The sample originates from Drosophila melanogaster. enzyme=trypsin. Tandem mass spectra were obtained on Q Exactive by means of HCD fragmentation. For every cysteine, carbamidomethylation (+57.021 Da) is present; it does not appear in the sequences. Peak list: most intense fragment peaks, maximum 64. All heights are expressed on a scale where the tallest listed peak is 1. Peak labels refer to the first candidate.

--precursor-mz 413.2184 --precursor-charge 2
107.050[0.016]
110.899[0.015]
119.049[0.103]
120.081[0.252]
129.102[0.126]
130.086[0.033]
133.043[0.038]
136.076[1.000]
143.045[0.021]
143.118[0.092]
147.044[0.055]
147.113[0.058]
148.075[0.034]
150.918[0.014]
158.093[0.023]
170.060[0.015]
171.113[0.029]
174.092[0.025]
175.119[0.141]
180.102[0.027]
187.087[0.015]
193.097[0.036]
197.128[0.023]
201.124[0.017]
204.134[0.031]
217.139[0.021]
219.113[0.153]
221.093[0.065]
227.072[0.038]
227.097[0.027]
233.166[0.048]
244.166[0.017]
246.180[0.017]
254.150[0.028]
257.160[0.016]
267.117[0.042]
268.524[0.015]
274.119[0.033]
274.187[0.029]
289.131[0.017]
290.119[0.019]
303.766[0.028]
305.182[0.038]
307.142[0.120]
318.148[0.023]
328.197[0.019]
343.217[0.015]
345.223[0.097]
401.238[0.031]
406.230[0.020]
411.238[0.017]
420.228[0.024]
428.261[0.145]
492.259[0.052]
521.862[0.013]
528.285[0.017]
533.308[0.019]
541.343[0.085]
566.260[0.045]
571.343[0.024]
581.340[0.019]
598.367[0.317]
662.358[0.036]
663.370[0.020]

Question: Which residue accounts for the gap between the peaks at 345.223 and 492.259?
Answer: The spacing comes out at 147.036. That corresponds to methionine (M) with oxidation, residue mass 147.035.

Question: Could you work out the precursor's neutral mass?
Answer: 824.422 Da = 2 × (m/z − 1.00728).

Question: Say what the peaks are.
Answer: 175.119 = y1 +R | 274.187 = y2 +V | 345.223 = y3 +A | 492.259 = y4 +M[Oxidation] | 662.358 = y6 +GL | 221.093 = b2 +YG | 158.093 = y1-NH3 | 257.160 = y2-NH3 | 328.197 = y3-NH3 | 428.261 = y4-CH4SO | 541.343 = y5-CH4SO | 598.367 = y6-CH4SO | 193.097 = a2 | 318.148 = GLM[Oxidation] internal | 136.076 = immonium Y

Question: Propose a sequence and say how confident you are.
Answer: YGLM[Oxidation]AVR
Estimated confidence: 99%
Alternative assignments: none

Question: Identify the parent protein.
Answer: T-complex protein 1 subunit theta (CCT8, Q7K3J0), residues 308 to 314.

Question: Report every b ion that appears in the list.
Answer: b2.

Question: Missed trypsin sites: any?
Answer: Missed sites: 0.